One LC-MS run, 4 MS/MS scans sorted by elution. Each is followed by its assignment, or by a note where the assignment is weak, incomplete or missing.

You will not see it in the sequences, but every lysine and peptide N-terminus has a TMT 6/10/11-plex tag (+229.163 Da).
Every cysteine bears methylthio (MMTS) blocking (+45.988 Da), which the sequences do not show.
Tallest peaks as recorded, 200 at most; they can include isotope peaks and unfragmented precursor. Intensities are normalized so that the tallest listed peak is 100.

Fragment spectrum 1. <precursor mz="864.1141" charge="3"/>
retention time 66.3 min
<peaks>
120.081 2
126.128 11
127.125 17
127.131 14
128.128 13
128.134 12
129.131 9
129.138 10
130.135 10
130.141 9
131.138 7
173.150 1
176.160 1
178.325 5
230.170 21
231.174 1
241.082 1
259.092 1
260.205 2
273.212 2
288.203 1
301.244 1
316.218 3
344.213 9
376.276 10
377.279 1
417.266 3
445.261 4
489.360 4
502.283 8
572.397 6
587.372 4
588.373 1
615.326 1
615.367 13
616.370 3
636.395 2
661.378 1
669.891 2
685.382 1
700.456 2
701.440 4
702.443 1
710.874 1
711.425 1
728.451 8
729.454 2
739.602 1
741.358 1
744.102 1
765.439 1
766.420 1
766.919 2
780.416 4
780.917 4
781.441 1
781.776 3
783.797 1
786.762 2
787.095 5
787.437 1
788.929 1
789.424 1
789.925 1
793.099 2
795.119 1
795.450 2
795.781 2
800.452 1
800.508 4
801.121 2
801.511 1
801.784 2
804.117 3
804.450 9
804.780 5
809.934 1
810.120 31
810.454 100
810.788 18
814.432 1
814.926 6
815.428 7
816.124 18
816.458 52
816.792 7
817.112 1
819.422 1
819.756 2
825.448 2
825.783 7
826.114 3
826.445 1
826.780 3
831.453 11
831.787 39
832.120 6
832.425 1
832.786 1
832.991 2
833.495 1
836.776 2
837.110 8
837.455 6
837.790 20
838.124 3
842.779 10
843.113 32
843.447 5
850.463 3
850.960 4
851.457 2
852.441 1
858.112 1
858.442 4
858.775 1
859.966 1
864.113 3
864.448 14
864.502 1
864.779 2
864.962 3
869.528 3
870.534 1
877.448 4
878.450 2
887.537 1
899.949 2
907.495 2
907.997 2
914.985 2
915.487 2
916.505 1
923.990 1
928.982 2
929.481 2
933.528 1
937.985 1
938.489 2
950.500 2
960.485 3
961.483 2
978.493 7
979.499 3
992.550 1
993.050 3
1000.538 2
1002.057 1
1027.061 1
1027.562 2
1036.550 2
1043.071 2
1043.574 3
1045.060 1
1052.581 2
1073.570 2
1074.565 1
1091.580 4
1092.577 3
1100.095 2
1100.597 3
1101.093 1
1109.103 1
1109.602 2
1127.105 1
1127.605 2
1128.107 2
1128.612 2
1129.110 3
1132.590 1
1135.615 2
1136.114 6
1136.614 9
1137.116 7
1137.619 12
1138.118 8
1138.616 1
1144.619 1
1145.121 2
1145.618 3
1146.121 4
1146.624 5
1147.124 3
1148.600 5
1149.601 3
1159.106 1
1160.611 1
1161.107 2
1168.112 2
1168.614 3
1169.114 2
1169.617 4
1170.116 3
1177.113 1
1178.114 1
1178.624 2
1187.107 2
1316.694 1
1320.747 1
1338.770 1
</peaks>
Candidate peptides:
#1 NTGIICTIGPASRS[Phospho]VEM[Oxidation]LK (prob. 85%)
#2 NTGIICTIGPAS[Phospho]RSVEM[Oxidation]LK (prob. 10%)
These differ only in where the modification sits.
Error: +2.7 ppm; Bond coverage: 15 of 18
Ion assignments under the best match: 230.170 = cleaved tag, 127.125 = reporter, 127.131 = reporter, 128.128 = reporter, 615.367 = b4, 128.134 = reporter, 126.128 = reporter, 831.453 = precursor-H3PO4³⁺, 842.779 = precursor-CH4SO³⁺, 376.276 = y1, 130.135 = reporter, 129.138 = reporter, 130.141 = reporter, 129.131 = reporter, 344.213 = b1, 728.451 = b5, 502.283 = b3, 978.493 = b7, 815.428 = b14-H3PO4²⁺ 13C, 131.138 = reporter, 814.926 = b14-H3PO4²⁺, 572.397 = y3-CH4SO, 1148.600 = b9, 587.372 = a4, 1091.580 = b8, 701.440 = y4-CH4SO, 489.360 = y2, 800.508 = y5-CH4SO, 877.448 = b6, 858.442 = precursor-NH3³⁺, 780.917 = b13²⁺ 13C, 445.261 = b2, 780.416 = b13²⁺, 864.113 = precursor³⁺, 417.266 = a2, 979.499 = b7 13C, 1149.601 = b9 13C, 616.370 = b4 13C, 316.218 = a1, 1092.577 = b8 13C, 960.485 = b7-H2O, 729.454 = b5 13C, 929.481 = b16-H3PO4²⁺ 13C, 950.500 = a7, 636.395 = y3, 928.982 = b16-H3PO4²⁺, 1073.570 = b8-H2O, 700.456 = a5, 878.450 = b6 13C, 961.483 = b7-H2O 13C, 377.279 = y1 13C, 858.112 = precursor-H2O³⁺, 801.511 = y5-CH4SO 13C, 231.174 = cleaved tag 13C, 765.439 = y4, 702.443 = y4-CH4SO 13C, 588.373 = a4 13C, 933.528 = y6-H3PO4, 711.425 = b5-NH3, 858.775 = precursor-NH3³⁺ 13C, 1316.694 = b11, 1074.565 = b8-H2O 13C

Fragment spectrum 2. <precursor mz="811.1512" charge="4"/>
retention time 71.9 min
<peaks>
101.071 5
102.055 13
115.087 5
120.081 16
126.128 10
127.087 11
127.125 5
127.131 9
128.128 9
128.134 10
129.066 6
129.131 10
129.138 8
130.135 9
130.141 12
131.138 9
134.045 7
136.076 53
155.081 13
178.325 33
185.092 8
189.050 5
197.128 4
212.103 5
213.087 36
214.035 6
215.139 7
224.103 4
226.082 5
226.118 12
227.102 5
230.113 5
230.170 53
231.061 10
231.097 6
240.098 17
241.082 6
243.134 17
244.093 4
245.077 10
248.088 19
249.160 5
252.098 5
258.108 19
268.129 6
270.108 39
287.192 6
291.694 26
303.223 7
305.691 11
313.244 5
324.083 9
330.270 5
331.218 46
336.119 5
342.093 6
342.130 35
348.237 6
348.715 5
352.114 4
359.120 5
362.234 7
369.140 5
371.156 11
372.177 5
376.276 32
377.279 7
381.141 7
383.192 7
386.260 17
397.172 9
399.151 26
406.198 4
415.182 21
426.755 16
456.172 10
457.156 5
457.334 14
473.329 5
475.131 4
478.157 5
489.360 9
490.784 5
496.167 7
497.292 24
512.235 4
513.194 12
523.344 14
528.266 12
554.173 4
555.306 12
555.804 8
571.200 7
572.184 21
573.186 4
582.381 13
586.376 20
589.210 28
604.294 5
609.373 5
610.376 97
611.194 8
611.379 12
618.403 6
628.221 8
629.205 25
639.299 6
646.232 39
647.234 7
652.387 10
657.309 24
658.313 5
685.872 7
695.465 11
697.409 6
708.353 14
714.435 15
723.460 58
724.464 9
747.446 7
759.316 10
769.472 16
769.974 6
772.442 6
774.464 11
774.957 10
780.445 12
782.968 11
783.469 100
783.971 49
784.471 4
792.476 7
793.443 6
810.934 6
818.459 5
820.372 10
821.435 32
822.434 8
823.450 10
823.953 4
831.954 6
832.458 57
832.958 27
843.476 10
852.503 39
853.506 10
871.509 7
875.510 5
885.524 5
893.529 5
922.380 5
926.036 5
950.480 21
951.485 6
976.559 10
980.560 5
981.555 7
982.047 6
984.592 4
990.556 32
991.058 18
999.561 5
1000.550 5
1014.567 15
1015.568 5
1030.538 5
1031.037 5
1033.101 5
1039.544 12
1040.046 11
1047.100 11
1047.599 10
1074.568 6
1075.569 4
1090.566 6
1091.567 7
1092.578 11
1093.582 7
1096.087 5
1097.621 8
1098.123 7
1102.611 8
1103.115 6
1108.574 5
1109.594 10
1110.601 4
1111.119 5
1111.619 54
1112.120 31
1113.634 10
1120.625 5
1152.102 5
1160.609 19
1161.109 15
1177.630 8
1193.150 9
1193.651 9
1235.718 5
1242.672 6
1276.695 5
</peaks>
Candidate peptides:
#1 TPS[Phospho]LLEQEVKPSTELEYLGPDEND (prob. 98%)
Error: +0.8 ppm; Bond coverage: 13 of 23
Ion assignments: 783.469 = b10-H3PO4²⁺, 610.376 = b4-H3PO4, 723.460 = b5-H3PO4, 832.458 = b10²⁺, 1111.619 = b16-H3PO4²⁺, 230.170 = cleaved tag, 136.076 = imm. Y, 783.971 = b10-H3PO4²⁺ 13C, 331.218 = b1, 646.232 = y6, 270.108 = GPD internal, 852.503 = b6-H3PO4, 213.087 = PD internal, 342.130 = PDE internal, 821.435 = b5, 990.556 = b14-H3PO4²⁺, 1112.120 = b16-H3PO4²⁺ 13C, 589.210 = y5, 832.958 = b10²⁺ 13C, 399.151 = GPDE internal, 629.205 = y6-NH3, 497.292 = b3-H3PO4, 657.309 = PSTELE internal, 415.182 = PSTE internal, 572.184 = y5-NH3, 950.480 = b6, 586.376 = EVK internal, 1160.609 = b16²⁺, 258.108 = EQ internal, 248.088 = y2, 991.058 = b14-H3PO4²⁺ 13C, 240.098 = EQ-H2O internal, 243.134 = LE internal, 714.435 = QEVK internal, 1161.109 = b16²⁺ 13C, 457.334 = VK internal, 708.353 = b4, 102.055 = imm. E, 155.081 = GP internal, 611.379 = b4-H3PO4 13C, 1039.544 = b14²⁺, 130.141 = reporter, 528.266 = PSTEL internal, 127.087 = GP-CO internal, 1047.100 = b15-H3PO4²⁺, 1040.046 = b14²⁺ 13C, 126.128 = reporter, 129.131 = reporter, 245.077 = DE internal, 456.172 = PDEN internal, 759.316 = y7, 853.506 = b6-H3PO4 13C, 823.450 = b10-H2O²⁺, 1109.594 = b8-H3PO4, 231.061 = y2-NH3, 1047.599 = b15-H3PO4²⁺ 13C, 128.134 = reporter, 724.464 = b5-H3PO4 13C, 130.135 = reporter, 1193.651 = b17-H3PO4²⁺ 13C, 131.138 = reporter, 127.131 = reporter, 128.128 = reporter, 1193.150 = b17-H3PO4²⁺, 185.092 = PS internal, 129.138 = reporter, 822.434 = b5 13C, 628.221 = y6-H2O, 383.192 = LGPD internal, 571.200 = y5-H2O, 303.223 = a1, 215.139 = LE-CO internal, 134.045 = y1, 647.234 = y6 13C, 793.443 = a5, 231.097 = TE internal, 951.485 = b6 13C, 1096.087 = b15²⁺, 101.071 = imm. Q, 1031.037 = b14-H2O²⁺ 13C, 230.113 = EQ-CO internal, 1030.538 = b14-H2O²⁺, 127.125 = reporter, 226.082 = EN-H2O internal, 359.120 = y3-H2O, 875.510 = b12-H3PO4²⁺, 1152.102 = b16-NH3²⁺, 372.177 = ELE internal, 658.313 = PSTELE internal 13C, 922.380 = y8, 980.560 = b7-H3PO4, 926.036 = b13-H3PO4²⁺, 475.131 = y4-NH3, 823.953 = b10-H2O²⁺ 13C, 406.198 = LEY internal, 573.186 = y5-NH3 13C, 1110.601 = b8-H3PO4 13C, 784.471 = b10-H3PO4²⁺ 13C2, 244.093 = EN internal

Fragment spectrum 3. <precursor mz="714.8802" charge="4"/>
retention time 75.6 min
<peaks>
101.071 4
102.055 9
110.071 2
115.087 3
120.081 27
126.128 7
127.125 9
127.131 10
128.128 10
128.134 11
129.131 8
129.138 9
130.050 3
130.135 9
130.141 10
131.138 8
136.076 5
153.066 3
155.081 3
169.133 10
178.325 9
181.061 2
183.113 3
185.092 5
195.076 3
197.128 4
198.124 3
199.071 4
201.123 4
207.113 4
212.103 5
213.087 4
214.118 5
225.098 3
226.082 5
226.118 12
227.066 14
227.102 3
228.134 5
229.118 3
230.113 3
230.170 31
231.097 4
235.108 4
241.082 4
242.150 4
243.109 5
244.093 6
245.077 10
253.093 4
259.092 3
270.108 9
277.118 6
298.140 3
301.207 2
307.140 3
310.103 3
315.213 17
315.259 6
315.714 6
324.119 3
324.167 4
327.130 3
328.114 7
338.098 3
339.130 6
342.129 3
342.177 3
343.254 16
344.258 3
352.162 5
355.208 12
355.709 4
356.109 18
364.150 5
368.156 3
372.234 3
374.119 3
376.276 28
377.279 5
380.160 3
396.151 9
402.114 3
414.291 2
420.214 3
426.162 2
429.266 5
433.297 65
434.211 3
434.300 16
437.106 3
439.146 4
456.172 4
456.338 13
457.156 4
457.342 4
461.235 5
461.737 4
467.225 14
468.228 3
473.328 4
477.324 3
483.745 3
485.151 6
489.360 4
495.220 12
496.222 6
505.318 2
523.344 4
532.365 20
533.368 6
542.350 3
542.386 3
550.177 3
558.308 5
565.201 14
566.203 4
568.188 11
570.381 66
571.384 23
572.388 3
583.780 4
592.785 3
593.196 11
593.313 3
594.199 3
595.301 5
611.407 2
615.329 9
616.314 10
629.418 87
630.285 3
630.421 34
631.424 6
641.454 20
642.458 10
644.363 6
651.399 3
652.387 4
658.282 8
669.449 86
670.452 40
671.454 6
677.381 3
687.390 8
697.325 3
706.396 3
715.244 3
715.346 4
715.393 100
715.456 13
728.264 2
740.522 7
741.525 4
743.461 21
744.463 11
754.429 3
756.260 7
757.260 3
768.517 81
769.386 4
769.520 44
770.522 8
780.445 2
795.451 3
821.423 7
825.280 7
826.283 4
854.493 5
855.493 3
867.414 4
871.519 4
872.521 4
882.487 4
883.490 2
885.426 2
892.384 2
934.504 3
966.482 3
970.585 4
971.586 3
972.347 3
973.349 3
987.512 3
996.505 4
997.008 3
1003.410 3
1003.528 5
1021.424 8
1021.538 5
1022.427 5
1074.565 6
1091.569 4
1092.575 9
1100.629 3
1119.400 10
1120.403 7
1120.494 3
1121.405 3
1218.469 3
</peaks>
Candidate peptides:
#1 IINVVPGDS[Phospho]GVYSFEVQNPVGK (prob. 60%)
#2 IINVVPGDSGVY[Phospho]SFEVQNPVGK (prob. 20%)
#3 IINVVPGDSGVYS[Phospho]FEVQNPVGK (prob. 15%)
These differ only in where the modification sits.
Ion assignments under the best match: 629.418 = y4, 669.449 = b4, 768.517 = b5, 570.381 = b3, 433.297 = y2, 769.520 = b5 13C, 670.452 = b4 13C, 630.421 = y4 13C, 230.170 = cleaved tag, 376.276 = y1, 120.081 = imm. F, 571.384 = b3 13C, 743.461 = y5, 532.365 = y3, 641.454 = a4, 315.213 = y4²⁺, 343.254 = b1, 434.300 = y2 13C, 456.338 = b2, 593.196 = PGDS[Phospho]GV internal, 744.463 = y5 13C, 128.134 = reporter, 642.458 = a4 13C, 169.133 = VP-CO internal, 130.141 = reporter, 128.128 = reporter, 127.131 = reporter, 130.135 = reporter, 127.125 = reporter, 129.138 = reporter, 270.108 = PGD internal, 102.055 = imm. E, 129.131 = reporter, 131.138 = reporter, 770.522 = b5 13C2, 126.128 = reporter, 740.522 = a5, 277.118 = FE internal, 671.454 = b4 13C2, 533.368 = y3 13C, 631.424 = y4 13C2, 315.714 = y4²⁺ 13C, 315.259 = a1, 364.150 = SFE internal, 212.103 = NP internal, 243.109 = QN internal, 377.279 = y1 13C, 214.118 = NV internal, 228.134 = IN internal, 136.076 = imm. Y, 854.493 = y6-NH3, 970.585 = y7, 871.519 = y6, 197.128 = VP internal, 101.071 = imm. Q, 201.123 = EV-CO internal, 235.108 = SF internal, 741.525 = a5 13C, 872.521 = y6 13C, 207.113 = SF-CO internal, 457.342 = b2 13C, 229.118 = EV internal, 342.177 = VQN internal, 594.199 = PGDS[Phospho]GV internal 13C, 542.386 = a3, 344.258 = b1 13C, 572.388 = b3 13C2, 971.586 = y7 13C, 372.234 = y5²⁺, 855.493 = y6-NH3 13C, 437.106 = PGDS[Phospho] internal, 155.081 = PG internal, 611.407 = y4-H2O

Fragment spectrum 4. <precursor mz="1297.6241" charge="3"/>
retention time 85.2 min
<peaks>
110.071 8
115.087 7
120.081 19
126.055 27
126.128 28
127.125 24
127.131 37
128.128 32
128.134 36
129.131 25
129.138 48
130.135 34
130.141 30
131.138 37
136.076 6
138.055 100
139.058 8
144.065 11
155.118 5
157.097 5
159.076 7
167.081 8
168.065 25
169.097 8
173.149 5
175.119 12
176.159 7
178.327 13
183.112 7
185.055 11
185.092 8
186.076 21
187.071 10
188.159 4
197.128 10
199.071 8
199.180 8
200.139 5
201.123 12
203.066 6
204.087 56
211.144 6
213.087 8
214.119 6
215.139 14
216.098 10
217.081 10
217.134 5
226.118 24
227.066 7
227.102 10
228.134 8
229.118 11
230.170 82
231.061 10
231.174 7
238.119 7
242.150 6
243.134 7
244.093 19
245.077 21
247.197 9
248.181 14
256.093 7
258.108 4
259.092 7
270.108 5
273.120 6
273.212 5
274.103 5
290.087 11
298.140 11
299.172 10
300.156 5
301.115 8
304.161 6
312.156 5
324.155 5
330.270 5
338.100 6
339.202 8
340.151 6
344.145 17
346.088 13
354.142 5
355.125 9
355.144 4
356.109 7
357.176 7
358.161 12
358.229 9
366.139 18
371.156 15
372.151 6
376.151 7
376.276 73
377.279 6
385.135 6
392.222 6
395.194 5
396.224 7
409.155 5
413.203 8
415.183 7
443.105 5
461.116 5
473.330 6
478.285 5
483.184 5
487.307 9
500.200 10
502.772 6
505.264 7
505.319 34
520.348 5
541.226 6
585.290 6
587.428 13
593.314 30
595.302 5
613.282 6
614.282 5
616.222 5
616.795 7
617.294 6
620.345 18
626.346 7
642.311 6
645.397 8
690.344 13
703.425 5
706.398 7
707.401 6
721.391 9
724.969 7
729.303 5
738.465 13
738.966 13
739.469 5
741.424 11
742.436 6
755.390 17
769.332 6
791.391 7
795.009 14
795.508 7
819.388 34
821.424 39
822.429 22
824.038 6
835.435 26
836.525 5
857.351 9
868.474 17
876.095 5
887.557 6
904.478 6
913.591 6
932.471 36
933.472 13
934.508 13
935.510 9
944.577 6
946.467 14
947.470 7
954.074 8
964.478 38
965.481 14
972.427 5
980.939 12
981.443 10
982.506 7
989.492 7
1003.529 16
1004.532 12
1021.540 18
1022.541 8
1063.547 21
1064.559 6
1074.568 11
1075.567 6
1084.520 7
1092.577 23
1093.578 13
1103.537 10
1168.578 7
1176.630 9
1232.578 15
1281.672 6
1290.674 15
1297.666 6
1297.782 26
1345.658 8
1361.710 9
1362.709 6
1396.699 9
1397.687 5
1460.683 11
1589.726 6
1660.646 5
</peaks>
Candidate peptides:
#1 QM[Oxidation]GQEIGNELDEQNEIIDDLANLVENTDEK (prob. 90%)
Error: -7.1 ppm; Bond coverage: 21 of 29
Ion assignments: 230.170 = cleaved tag, 376.276 = y1, 129.138 = reporter, 964.478 = y6, 131.138 = reporter, 127.131 = reporter, 932.471 = b6, 128.134 = reporter, 819.388 = b5, 505.319 = y2, 130.135 = reporter, 128.128 = reporter, 130.141 = reporter, 126.128 = reporter, 835.435 = y5, 129.131 = reporter, 127.125 = reporter, 1063.547 = y7, 620.345 = y3, 868.474 = b6-CH4SO, 344.145 = IDD internal, 755.390 = b5-CH4SO, 1290.674 = y9, 1232.578 = b9, 946.467 = y6-H2O, 965.481 = y6 13C, 690.344 = b4, 933.472 = b6 13C, 358.161 = ELD internal, 1460.683 = b11, 299.172 = LAN internal, 1103.537 = b8, 1361.710 = y10, 358.229 = b1, 1176.630 = y8, 487.307 = y2-H2O, 721.391 = y4, 1396.699 = b11-CH4SO, 301.115 = GNE internal, 1345.658 = b10, 415.183 = DDLA internal, 989.492 = b7, 231.174 = cleaved tag 13C, 626.346 = b4-CH4SO, 357.176 = NEL internal, 947.470 = y6-H2O 13C, 1168.578 = b9-CH4SO, 791.391 = a5, 505.264 = b2, 904.478 = a6, 1281.672 = b10-CH4SO, 1064.559 = y7 13C, 1589.726 = b12, 340.151 = ELD-H2O internal, 372.151 = EQN internal, 377.279 = y1 13C, 1362.709 = y10 13C, 354.142 = EQN-H2O internal, 300.156 = EIG internal

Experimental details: Sampled organism(s): Mus musculus. Sample details: strain: C57BL/6J; material: quadriceps muscle; extract: TiO2 phosphopeptide enrichment (acetyl-lysine flow-through); sex: male; mixed groups: young, aged, aged + Corylin, pooled reference. Enzymatic digestion was performed using trypsin. Spectrometer: Orbitrap Fusion Lumos.